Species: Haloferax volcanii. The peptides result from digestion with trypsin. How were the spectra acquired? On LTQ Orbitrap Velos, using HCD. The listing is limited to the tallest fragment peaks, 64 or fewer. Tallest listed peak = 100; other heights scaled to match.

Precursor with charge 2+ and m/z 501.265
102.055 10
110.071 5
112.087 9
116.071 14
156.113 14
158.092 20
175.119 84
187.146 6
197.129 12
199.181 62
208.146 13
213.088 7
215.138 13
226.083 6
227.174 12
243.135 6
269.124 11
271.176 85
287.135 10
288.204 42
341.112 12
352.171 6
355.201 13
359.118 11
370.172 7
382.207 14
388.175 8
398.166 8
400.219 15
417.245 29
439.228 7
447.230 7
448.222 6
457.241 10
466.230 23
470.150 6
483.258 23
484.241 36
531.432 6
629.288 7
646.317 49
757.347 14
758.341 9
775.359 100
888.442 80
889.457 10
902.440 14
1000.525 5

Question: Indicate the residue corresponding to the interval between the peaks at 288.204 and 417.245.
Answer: gap=129.041; residue=glutamate (E); residue mass=129.043

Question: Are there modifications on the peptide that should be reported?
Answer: No modification to report.

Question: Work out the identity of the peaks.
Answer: 175.119 = y1; 288.204 = y2; 417.245 = y3; 646.317 = y5; 775.359 = y6; 888.442 = y7; 227.174 = b2; 158.092 = y1-NH3; 271.176 = y2-NH3; 400.219 = y3-NH3; 629.288 = y5-NH3; 757.347 = y6-H2O; 758.341 = y6-NH3; 199.181 = a2; 215.138 = LE-CO internal; 243.135 = LE internal; 341.112 = END-H2O internal; 359.118 = END internal; 102.055 = immonium E; 112.087 = immonium R-NH3

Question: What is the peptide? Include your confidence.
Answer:
- ILENDEIR - 99%

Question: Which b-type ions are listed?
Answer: b2.